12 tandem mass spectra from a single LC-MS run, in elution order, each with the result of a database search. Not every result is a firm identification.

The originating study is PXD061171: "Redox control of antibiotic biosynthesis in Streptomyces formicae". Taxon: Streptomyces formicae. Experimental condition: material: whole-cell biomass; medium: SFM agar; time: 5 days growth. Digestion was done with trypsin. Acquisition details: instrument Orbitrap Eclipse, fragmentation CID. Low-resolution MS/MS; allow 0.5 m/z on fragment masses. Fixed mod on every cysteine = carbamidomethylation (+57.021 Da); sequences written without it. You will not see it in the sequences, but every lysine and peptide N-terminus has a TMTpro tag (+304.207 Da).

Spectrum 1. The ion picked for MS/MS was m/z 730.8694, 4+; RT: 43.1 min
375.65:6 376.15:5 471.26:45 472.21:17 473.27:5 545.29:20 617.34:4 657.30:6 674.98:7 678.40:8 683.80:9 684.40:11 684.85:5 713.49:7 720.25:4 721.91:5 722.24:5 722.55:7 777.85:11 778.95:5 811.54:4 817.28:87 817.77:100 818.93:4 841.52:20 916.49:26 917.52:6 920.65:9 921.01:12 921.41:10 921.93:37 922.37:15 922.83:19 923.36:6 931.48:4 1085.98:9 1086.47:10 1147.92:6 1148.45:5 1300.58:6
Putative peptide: unassigned

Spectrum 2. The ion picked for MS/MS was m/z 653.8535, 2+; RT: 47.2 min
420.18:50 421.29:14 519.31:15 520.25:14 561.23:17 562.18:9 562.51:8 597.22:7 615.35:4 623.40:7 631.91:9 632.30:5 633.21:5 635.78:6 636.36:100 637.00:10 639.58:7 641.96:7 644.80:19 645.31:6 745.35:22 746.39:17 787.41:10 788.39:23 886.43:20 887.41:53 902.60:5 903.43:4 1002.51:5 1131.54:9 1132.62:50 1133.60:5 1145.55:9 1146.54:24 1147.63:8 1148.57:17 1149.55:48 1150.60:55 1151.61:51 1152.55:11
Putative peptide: DVPETGIDR selected as M+1 99%
Protein: Enhanced intracellular survival protein (KY5_3702, A0A291QA97)
Peak annotations: b1 (420.18), b4 (745.35), y8 (886.43), y5 (561.23), b2 (519.31), b1 M+1 (421.29), y7 (787.41), b8 (1131.54), b6 (903.43)

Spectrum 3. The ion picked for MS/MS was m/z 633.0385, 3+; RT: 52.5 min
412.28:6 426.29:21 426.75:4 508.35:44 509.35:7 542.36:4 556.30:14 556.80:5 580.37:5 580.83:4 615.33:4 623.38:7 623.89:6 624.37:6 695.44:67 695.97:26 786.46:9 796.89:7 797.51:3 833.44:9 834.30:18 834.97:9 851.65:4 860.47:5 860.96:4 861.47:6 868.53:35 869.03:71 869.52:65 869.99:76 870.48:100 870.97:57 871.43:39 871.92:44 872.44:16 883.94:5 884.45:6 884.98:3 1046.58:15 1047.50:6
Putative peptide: GGKPYYN[Deamidated]GK 95%
Precursor error: +0.5 ppm
Protein: Uncharacterized protein (KY5_3090, A0A291Q967)
Peak annotations: b7^2+ (695.44), y2 (508.35), b3^2+ (426.29), y6 (1046.58), b5^2+ (556.30), y4 (786.46), b3-18 (833.44), y3 (623.38), y2 M+1 (509.35), y6 M+1 (1047.50), b3 (851.65)

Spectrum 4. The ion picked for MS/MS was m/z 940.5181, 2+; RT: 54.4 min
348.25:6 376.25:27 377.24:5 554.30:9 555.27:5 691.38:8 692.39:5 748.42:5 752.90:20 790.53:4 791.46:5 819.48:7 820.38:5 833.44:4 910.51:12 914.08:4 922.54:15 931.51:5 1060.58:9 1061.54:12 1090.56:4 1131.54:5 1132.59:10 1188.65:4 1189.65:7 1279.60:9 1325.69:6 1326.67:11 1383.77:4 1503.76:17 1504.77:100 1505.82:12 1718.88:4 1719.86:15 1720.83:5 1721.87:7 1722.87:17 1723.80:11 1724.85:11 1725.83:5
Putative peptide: APQFAGGGVVHGPQPR selected as M+1 90%
Protein: Large ribosomal subunit protein uL4 (rplD, A0A291QEB1)
Peak annotations: b1 (376.25), y15 (1503.76), a9 (1061.54), y5 (554.30), y11 (1060.58), y6 (691.38), b5 (819.48), a1 (348.25), b11 (1325.69), a5 (791.46), b4 (748.42), y12 (1131.54), b1 M+1 (377.24), y7 (790.53), b10 (1188.65)

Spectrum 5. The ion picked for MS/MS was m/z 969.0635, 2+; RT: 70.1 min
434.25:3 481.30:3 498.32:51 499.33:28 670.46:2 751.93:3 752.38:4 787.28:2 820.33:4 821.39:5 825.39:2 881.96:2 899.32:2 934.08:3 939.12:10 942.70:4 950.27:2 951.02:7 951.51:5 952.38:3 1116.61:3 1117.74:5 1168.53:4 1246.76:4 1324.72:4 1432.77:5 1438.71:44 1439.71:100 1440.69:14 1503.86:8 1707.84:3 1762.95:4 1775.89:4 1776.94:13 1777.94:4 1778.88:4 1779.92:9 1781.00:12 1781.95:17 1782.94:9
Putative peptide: EAWEAKDPILR selected as M+1 98%
Protein: Pyruvate dehydrogenase E1 component alpha subunit (KY5_4133, A0A291QBR9)
Peak annotations: y4 (498.32), b7 (1438.71), b4 (820.33), y7 (1116.61), b1 (434.25), y4-17 (481.30), y10^2+ (751.93)

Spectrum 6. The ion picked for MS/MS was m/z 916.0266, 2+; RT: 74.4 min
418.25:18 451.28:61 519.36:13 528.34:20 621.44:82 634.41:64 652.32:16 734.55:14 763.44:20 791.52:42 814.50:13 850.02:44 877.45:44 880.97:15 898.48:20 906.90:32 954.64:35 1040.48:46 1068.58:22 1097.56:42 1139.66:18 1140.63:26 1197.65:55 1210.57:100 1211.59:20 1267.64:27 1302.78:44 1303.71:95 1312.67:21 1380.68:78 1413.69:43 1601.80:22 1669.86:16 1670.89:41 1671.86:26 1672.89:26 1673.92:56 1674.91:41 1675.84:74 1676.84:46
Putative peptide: LTN[Deamidated]ENYGIGIK 99%
Precursor error: +0.1 ppm
Protein: Glutamate-binding protein of ABC transporter system (KY5_5909c, A0A291QHD0)
Peak annotations: b8 (1210.57), y3 (621.44), b10 (1380.68), b3 (634.41), y1 (451.28), y8 (1197.65), b6 (1040.48), b5 (877.45), y10 (1413.69), y5 (791.52), b7 (1097.56), y6 (954.64), precursor-18^2+ (906.90), b9 (1267.64), y7 (1068.58), y9 (1312.67), b4 (763.44), b8 M+1 (1211.59), b1 (418.25), y4 (734.55), b2 (519.36)

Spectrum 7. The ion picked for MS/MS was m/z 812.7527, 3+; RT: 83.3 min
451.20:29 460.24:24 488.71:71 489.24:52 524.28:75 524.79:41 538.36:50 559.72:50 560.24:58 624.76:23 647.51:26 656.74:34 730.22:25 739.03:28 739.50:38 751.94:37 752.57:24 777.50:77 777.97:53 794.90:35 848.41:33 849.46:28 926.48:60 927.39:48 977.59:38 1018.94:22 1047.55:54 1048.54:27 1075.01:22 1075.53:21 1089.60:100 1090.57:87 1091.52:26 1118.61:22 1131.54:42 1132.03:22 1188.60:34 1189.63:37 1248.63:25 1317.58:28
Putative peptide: ADLEDAGAAEVYTDTAHLLR selected as M+1 99%
Protein: N-formylglutamate deformylase (KY5_7528c, A0A291QM05)
Peak annotations: y9 (1089.60), y9 M+1 (1090.57), y8 (926.48), b8 (1047.55), y4 (538.36), b19^2+ (1131.54), y15^2+ (794.90), y10 (1188.60), b5 (848.41), y11 (1317.58), b8 M+1 (1048.54), y13^2+ (730.22), b6^2+ (460.24), b10^2+ (624.76), b9 (1118.61), b18^2+ (1075.01)

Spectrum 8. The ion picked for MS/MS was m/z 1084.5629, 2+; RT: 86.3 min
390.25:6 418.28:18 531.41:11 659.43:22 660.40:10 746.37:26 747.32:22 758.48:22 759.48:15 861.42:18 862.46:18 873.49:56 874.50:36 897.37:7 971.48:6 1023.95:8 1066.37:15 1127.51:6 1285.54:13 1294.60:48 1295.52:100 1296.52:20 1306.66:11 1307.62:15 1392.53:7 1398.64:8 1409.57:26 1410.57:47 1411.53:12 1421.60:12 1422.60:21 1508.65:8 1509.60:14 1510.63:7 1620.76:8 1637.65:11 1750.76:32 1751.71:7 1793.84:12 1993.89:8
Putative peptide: ILQVDGNFDDCLNLAR selected as M+1 65%; ILQ[Deamidated]VDGNFDDCLNLAR 10%; ILQVDGN[Deamidated]FDDCLNLAR 5%; ILQVDGNFDDCLN[Deamidated]LAR 5%
Protein: Threonine synthase (KY5_5473, A0A291QFK9)
Peak annotations (first sequence): b5 (873.49), y11 (1294.60), b5 M+1 (874.50), y6 (746.37), y12 (1409.57), b4 (758.48), b3 (659.43), y7 (861.42), b1 (418.28), b10 (1421.60), b9 (1306.66), b2 (531.41), b3 M+1 (660.40), y13 (1508.65), y12-17 (1392.53), a1 (390.25)

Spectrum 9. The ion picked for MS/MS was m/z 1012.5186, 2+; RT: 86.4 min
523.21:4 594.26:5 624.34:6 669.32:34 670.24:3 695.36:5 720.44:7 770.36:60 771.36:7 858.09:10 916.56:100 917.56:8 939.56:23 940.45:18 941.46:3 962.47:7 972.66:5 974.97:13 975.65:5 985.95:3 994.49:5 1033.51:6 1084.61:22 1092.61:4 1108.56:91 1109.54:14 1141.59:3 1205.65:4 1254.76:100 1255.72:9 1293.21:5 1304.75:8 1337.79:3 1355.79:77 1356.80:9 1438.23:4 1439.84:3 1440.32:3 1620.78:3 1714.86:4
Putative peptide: VDNSPVPAGITPDFYAG 99%
Precursor error: +0.2 ppm
Protein: Flagellar hook-length control protein FliK (KY5_7610, A0A291QM47)
Peak annotations: b10 (1254.76), b6 (916.56), y11 (1108.56), b11 (1355.79), y7 (770.36), y6 (669.32), b8 (1084.61), y9 (940.45), y11 M+1 (1109.54), b10 M+1 (1255.72), b11 M+1 (1356.80), b6 M+1 (917.56), y13 (1304.75), b4 (720.44), y7 M+1 (771.36), b14 (1714.86), b9 (1141.59), y16 (1620.78), y9 M+1 (941.46), y6 M+1 (670.24), b11-18 (1337.79)

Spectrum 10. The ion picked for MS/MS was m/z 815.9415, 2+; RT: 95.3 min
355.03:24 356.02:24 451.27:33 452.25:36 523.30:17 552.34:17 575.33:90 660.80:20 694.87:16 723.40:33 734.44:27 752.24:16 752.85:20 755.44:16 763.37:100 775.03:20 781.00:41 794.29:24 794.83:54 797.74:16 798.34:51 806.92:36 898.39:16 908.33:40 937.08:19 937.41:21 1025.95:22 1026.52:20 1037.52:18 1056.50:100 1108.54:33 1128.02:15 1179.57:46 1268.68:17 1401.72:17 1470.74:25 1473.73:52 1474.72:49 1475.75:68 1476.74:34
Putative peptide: FAAEAFDLVTSR 99%
Precursor error: -0.2 ppm
Protein: Methyltransferase type 11 domain-containing protein (KY5_5148, A0A291QF76)
Peak annotations: b7 (1056.50), y5 (575.33), y11 (1179.57), y8 (908.33), precursor-18^2+ (806.92), b1 (452.25), b4 (723.40), y10 (1108.54), b5 (794.29), y9 (1037.52), b9 (1268.68), b2 (523.30)

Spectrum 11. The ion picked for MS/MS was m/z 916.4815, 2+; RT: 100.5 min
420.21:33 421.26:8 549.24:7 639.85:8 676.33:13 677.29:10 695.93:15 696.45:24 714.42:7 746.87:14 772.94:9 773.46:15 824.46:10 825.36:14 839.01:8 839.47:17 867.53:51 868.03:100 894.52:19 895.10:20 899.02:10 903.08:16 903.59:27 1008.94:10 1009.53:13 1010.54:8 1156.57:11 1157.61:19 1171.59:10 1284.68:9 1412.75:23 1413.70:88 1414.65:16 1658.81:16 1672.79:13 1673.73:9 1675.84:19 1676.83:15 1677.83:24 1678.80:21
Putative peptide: N[Deamidated]EIYALFPAFADR 40%
Peak annotations: b1 (420.21), y12 (1412.75), b4 (825.36), y6 (676.33), b6 (1009.53), b7 (1156.57), b1 M+1 (421.26), b6 M+1 (1010.54), b2 (549.24)

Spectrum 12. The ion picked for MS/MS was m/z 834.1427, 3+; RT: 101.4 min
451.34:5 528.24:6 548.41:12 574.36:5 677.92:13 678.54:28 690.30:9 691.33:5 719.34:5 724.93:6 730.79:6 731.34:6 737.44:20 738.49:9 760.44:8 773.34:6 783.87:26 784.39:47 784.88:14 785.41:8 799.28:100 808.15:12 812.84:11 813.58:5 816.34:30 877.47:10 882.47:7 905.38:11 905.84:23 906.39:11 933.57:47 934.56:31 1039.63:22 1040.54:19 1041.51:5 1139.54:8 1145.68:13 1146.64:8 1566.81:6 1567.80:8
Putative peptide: GLVYPVPDPAFPFLGVHLTR selected as M+1 85%
Peak annotations: b6 (933.57), y14^2+ (784.39), b6 M+1 (934.56), b5-18 (816.34), y9 (1039.63), b4 (737.44), y12^2+ (677.92), b8 (1145.68), b4 M+1 (738.49), b8 M+1 (1146.64), y16^2+ (882.47), b11^2+ (730.79), y14 (1566.81), b3 (574.36), b4-18 (719.34)